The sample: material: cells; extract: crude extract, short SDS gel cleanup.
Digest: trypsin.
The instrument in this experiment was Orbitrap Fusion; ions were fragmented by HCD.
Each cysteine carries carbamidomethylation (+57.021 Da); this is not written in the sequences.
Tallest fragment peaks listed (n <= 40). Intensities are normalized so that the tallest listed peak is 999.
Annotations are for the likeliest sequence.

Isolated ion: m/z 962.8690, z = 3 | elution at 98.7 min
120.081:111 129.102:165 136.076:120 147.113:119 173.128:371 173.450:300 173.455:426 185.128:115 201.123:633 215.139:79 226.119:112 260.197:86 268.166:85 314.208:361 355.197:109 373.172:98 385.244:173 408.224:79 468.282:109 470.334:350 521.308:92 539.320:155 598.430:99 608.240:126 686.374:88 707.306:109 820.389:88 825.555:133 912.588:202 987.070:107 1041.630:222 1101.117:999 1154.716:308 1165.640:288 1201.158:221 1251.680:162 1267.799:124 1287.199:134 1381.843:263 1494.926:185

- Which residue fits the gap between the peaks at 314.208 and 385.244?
  A gap of 71.036 fits alanine (A), residue mass 71.037.

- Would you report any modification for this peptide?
  No, nothing to report.

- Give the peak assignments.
  m/z 147.113: y1 +K
m/z 260.197: y2 +I
m/z 470.334: y4 +PL
m/z 598.430: y5 +K
m/z 825.555: y8 +GGI
m/z 912.588: y9 +S
m/z 1041.630: y10 +E
m/z 1154.716: y11 +L
m/z 1267.799: y12 +I
m/z 1381.843: y13 +N
m/z 1494.926: y14 +L
m/z 987.070: y18++
m/z 1101.117: y20++ +PM
m/z 1165.640: y21++ +E
m/z 1201.158: y22++ +A
m/z 1251.680: y23++ +T
m/z 1287.199: y24++ +A
m/z 201.123: b2 +SL
m/z 314.208: b3 +I
m/z 385.244: b4 +A
m/z 686.374: b7 +TAE
m/z 129.102: y1-H2O
m/z 468.282: b5-H2O
m/z 539.320: b6-H2O
m/z 173.128: a2
m/z 185.128: internal IA
m/z 373.172: internal ATAE
m/z 608.240: internal PMSEY
m/z 707.306: internal PMSEYV
m/z 136.076: Imm-Y

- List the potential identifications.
  1. SLIATAEPMSEYVLNILESGGIKPLIK: 99%